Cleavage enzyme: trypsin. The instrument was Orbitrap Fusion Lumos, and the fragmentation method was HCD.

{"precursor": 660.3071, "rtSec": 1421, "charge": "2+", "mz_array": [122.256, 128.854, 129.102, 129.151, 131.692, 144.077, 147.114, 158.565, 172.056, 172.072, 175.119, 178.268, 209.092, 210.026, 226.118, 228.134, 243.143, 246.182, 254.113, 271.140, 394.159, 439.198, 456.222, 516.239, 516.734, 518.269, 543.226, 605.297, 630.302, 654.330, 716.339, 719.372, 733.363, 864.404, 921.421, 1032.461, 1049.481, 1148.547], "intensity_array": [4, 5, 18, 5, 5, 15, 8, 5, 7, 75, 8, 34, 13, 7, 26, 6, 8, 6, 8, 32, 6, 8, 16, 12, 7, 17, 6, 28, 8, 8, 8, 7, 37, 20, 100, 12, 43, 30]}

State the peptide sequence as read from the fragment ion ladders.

The neutral mass calculated from the precursor m/z 660.3071 and charge 2+ is 1318.600 Da.

We read the y series from the C-terminus, starting from water plus a proton (19.018):
y1 175.119: +156.101 = R
y(n) 518.269: +343.150 = residues not identified by this step
y(n) 605.297: +87.028 = S
y(n) 733.363: +128.066 = Q
y(n) 864.404: +131.041 = M
y(n) 921.421: +57.017 = G
y(n) 1049.481: +128.060 = Q
y(n) 1148.547: +99.066 = V
Between the last y ion and the whole peptide (MH+): 171.06 = a gap, perhaps G + N

b series (read from the N-terminus; start 1.007, a proton):
b(n) 172.072: +171.065 = a gap, perhaps G + N
b(n) 271.140: +99.068 = V
b(n) 456.222: +185.082 = a gap, perhaps A + N, or G + Q

From these steps alone: [gap 171.065]VQGMQS[gap 343.150]R.

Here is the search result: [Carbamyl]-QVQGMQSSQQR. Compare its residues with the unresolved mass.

[Carbamyl]-Q weighs 171.064, for the gap of 171.065.
SQQ weighs 343.149, for the gap of 343.150.
The whole peptide comes to 1318.605 Da, against 1318.600 measured.

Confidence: strong
Annotated peaks:
ion	m/z
y1	175.119
y4	518.269
y5	605.297
y6	733.363
y7	864.404
y8	921.421
y9	1049.481
y10	1148.547
b1	172.072
b2	271.140
b4	456.222
y6-NH3	716.339
y9-NH3	1032.461
y9-H2O^2	516.239
y9-NH3^2	516.734
b2-NH3	254.113
b4-NH3	439.198
a1	144.077
a2	243.143
int(VQ)	228.134